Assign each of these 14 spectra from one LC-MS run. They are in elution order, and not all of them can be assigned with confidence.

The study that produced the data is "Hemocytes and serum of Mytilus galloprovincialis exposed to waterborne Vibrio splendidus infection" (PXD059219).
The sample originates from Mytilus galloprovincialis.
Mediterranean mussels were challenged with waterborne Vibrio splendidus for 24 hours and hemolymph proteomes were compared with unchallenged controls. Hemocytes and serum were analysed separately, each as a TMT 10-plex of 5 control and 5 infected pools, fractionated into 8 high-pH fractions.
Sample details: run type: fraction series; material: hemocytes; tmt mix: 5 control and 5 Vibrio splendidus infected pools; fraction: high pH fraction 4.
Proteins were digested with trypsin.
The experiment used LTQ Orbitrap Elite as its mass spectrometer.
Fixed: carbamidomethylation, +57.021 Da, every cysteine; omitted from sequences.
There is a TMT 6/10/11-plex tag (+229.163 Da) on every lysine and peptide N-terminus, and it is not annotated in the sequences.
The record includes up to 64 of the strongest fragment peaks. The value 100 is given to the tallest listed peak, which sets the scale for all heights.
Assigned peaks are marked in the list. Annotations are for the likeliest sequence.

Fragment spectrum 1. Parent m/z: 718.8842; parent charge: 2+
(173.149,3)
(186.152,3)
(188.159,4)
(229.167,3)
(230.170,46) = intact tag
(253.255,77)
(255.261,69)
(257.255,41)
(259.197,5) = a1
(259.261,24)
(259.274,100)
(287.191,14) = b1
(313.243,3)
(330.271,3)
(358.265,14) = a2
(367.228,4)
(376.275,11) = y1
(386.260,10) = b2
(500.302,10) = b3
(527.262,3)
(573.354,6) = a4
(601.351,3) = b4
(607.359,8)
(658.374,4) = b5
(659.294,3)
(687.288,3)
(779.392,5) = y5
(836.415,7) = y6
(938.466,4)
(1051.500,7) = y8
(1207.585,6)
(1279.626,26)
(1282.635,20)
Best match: GVNTGGCGEK
Estimated probability: 0.95

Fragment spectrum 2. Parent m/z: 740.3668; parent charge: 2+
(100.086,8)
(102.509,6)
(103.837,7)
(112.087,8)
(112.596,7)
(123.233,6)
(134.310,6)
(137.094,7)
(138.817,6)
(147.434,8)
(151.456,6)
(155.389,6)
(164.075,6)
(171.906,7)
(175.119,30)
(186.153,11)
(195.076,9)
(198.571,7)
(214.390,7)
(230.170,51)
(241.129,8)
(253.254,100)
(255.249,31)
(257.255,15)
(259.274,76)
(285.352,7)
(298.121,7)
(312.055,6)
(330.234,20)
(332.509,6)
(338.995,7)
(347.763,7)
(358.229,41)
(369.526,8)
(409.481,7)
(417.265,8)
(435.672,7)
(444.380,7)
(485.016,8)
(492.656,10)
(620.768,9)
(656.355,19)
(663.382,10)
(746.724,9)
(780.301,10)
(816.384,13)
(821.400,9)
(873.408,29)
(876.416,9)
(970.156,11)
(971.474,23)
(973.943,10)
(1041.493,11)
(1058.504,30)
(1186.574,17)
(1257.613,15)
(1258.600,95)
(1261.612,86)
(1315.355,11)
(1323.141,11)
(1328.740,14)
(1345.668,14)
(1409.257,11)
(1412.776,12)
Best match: unknown

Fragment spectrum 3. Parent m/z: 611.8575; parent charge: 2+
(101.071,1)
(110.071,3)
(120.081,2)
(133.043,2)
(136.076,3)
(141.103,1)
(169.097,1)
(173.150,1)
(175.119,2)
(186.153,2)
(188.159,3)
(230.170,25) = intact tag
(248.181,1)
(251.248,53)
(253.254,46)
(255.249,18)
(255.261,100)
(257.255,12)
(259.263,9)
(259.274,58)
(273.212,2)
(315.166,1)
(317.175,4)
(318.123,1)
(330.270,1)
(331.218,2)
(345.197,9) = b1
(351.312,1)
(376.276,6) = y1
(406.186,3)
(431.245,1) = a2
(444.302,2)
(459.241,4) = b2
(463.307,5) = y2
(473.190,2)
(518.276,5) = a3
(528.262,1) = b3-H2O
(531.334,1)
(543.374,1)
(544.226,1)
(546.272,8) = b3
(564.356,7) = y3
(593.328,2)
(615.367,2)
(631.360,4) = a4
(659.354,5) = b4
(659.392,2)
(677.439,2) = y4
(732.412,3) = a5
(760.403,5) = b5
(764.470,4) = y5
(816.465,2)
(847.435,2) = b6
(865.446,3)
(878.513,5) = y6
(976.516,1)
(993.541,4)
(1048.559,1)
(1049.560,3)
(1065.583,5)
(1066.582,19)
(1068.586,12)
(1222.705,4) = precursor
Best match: DNSLTSK
Estimated probability: 0.90

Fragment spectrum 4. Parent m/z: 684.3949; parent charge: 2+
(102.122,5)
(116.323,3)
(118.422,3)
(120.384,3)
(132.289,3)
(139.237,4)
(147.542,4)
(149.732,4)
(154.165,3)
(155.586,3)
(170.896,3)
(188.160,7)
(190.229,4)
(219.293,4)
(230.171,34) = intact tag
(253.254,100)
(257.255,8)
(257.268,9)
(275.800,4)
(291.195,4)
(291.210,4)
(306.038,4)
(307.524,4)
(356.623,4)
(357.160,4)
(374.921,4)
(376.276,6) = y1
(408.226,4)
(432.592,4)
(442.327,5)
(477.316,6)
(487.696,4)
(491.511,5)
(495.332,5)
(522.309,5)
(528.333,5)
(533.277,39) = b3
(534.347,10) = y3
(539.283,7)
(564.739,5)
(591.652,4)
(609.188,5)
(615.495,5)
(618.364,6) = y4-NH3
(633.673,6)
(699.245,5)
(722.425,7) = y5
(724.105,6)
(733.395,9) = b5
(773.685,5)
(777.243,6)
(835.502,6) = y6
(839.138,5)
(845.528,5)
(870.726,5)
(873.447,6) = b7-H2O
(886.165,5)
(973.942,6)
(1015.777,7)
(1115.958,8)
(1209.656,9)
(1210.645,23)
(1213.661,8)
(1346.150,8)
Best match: STDLSTGTK
Estimated probability: 0.85

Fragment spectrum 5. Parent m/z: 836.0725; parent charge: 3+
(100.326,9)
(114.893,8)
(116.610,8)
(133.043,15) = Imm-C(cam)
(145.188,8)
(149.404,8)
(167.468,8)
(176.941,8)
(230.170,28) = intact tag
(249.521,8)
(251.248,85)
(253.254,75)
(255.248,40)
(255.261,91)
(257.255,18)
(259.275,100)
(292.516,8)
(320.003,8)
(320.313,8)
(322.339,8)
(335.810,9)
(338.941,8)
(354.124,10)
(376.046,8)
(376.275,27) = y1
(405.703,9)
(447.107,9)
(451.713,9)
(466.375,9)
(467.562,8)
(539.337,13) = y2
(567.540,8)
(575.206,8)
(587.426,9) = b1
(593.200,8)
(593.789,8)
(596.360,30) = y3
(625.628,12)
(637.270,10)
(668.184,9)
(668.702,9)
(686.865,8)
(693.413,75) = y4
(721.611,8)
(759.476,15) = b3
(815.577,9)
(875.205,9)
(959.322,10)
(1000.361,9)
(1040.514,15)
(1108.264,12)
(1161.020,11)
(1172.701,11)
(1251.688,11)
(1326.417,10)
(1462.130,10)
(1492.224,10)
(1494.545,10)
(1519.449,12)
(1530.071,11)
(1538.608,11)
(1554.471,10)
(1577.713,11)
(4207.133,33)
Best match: KGDVCDSSCGCEPGYK
Estimated probability: 0.90

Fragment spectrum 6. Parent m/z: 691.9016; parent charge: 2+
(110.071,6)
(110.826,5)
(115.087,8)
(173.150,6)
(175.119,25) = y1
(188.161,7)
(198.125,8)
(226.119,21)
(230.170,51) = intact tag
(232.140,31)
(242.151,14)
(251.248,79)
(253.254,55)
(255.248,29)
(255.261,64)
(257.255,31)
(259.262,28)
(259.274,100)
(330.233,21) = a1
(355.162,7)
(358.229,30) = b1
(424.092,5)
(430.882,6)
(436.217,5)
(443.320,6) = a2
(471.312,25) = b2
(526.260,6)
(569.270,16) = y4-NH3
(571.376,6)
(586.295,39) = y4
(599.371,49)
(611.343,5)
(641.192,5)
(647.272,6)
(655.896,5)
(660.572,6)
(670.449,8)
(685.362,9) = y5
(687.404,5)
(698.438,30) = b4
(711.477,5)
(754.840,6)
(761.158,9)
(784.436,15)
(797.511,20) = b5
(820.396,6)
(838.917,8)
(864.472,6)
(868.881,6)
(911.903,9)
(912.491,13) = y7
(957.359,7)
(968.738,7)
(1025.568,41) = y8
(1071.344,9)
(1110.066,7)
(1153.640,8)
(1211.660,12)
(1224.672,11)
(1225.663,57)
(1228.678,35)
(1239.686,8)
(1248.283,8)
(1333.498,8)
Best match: QLINVYFTR
Estimated probability: 0.50

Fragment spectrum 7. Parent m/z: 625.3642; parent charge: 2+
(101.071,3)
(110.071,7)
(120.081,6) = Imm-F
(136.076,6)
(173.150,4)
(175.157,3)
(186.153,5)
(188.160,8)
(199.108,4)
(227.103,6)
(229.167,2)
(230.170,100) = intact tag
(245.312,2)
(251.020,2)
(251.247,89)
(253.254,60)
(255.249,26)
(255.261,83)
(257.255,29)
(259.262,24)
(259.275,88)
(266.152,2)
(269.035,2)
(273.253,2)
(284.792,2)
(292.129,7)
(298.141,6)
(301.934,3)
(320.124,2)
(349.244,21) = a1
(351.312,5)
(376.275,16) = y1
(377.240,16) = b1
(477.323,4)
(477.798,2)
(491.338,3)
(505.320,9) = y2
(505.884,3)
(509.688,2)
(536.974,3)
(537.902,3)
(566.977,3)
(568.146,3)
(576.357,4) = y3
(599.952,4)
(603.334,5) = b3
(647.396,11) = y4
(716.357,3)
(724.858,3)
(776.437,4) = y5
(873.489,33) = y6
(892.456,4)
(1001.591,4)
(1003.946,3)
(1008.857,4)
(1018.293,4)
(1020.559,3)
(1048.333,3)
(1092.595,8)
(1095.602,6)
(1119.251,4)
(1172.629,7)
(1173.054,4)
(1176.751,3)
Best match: FPEAAEK
Estimated probability: 0.90

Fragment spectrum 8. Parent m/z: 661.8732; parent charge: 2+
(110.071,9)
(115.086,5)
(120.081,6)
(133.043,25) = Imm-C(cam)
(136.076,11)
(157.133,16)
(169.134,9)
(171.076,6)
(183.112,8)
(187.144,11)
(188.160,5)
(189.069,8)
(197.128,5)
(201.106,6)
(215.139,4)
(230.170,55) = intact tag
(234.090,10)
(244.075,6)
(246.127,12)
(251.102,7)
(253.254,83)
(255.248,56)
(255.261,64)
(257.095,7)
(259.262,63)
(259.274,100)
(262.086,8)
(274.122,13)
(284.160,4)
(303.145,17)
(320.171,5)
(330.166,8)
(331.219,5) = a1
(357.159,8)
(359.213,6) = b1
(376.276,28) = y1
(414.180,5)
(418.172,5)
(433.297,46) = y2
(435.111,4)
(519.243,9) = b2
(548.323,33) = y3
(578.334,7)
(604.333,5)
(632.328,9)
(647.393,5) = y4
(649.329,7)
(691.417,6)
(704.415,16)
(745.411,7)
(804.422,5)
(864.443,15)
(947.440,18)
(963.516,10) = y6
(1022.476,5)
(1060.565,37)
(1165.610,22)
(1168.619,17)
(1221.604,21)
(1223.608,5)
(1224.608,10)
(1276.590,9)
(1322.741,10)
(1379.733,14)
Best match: ECRVDGK with an M+1 precursor
Estimated probability: 0.90

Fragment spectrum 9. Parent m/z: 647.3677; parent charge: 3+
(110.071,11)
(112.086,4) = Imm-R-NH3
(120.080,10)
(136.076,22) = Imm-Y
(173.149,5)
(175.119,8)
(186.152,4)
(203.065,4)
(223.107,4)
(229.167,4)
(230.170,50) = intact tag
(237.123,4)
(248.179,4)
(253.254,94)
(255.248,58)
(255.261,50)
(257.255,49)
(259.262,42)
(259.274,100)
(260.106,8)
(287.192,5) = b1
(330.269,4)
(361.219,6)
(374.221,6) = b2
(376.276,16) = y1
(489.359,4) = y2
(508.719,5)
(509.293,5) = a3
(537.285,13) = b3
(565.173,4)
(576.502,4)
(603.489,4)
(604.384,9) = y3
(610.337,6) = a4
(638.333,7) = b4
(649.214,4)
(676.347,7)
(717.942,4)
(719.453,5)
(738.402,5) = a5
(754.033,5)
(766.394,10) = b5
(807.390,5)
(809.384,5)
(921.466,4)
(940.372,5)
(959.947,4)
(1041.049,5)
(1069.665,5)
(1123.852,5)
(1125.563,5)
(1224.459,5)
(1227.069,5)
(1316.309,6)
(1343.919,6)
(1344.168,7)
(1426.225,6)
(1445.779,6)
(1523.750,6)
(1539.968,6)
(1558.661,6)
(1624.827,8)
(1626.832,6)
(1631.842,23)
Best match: GSYTQVSDRLDLK
Estimated probability: 0.90

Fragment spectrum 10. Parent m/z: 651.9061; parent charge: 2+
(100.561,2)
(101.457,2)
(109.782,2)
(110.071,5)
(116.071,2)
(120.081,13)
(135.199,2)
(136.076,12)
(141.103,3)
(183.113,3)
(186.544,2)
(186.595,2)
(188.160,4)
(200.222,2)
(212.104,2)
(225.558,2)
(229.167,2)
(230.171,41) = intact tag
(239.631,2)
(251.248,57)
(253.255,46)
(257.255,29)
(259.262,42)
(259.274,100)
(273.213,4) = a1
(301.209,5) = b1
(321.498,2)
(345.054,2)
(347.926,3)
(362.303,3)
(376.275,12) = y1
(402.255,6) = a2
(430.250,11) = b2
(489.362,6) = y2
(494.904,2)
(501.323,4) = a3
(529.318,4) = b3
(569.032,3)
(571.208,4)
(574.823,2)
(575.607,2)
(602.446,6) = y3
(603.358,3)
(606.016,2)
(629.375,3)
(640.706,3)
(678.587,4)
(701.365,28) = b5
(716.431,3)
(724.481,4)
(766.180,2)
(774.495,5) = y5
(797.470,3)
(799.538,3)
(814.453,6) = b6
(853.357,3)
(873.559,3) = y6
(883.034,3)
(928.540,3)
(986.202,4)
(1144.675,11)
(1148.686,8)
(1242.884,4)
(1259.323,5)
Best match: AEVGDIIK
Estimated probability: 0.75

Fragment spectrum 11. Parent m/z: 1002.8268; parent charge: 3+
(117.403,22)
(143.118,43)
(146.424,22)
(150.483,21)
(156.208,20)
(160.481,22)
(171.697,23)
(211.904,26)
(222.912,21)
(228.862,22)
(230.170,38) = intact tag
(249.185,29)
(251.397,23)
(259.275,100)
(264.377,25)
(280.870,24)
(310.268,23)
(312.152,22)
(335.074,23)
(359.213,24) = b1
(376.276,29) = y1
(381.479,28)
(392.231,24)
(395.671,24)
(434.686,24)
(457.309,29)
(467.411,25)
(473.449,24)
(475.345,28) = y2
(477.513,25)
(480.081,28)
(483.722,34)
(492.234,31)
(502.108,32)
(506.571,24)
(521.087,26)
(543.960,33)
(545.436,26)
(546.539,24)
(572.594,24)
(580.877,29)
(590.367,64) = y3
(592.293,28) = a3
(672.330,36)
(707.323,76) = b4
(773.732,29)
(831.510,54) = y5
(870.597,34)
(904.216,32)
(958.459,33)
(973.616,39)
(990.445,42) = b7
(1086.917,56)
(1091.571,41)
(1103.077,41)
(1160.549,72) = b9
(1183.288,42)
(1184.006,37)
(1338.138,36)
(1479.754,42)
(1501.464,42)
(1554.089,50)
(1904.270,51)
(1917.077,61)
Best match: ECTSPGELGINVDGPMECQIDVK
Estimated probability: 0.90

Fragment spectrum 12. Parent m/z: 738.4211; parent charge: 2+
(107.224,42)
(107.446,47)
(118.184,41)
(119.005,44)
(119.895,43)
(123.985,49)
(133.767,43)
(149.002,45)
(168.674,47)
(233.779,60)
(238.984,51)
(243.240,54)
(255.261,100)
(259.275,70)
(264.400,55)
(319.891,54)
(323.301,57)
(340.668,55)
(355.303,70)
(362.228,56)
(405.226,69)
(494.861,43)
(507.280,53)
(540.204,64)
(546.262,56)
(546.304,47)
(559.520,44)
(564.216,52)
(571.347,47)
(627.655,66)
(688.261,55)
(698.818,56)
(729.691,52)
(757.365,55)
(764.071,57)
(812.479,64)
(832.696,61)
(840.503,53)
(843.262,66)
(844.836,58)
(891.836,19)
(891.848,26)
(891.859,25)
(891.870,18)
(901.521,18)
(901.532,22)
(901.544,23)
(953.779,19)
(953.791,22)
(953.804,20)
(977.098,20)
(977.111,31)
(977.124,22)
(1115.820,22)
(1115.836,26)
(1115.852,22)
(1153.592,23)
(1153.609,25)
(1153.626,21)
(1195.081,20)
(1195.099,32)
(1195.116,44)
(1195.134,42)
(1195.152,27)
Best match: unassigned

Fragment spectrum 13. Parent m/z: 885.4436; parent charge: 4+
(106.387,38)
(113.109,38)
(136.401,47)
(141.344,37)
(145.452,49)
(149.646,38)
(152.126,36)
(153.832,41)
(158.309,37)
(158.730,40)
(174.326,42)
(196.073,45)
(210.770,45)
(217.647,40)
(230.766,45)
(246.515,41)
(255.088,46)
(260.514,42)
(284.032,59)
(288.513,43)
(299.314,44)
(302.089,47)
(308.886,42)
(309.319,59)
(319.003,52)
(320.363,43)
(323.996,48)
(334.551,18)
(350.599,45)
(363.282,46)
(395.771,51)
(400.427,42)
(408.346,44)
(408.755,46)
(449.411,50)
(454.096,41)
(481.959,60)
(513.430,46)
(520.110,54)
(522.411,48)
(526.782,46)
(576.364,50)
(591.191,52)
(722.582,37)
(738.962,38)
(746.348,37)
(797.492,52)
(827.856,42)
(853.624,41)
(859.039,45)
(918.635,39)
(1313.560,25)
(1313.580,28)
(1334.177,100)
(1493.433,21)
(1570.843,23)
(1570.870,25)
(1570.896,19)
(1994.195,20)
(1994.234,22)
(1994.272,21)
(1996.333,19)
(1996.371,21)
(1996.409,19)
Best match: no confident match

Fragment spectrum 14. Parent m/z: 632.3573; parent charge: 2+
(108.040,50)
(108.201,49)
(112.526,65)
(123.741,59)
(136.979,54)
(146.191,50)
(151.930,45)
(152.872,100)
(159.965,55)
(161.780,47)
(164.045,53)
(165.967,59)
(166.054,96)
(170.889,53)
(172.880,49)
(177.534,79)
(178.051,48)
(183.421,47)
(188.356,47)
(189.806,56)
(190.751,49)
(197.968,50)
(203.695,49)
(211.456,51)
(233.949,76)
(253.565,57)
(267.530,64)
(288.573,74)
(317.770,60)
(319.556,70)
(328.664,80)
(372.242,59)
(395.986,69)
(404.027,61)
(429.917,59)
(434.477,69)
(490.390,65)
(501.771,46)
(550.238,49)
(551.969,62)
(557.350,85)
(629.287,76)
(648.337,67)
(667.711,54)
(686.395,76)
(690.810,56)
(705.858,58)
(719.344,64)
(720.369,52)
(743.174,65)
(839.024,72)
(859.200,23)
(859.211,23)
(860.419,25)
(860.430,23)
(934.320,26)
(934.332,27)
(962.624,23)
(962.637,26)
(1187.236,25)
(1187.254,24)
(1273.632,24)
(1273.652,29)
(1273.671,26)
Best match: none found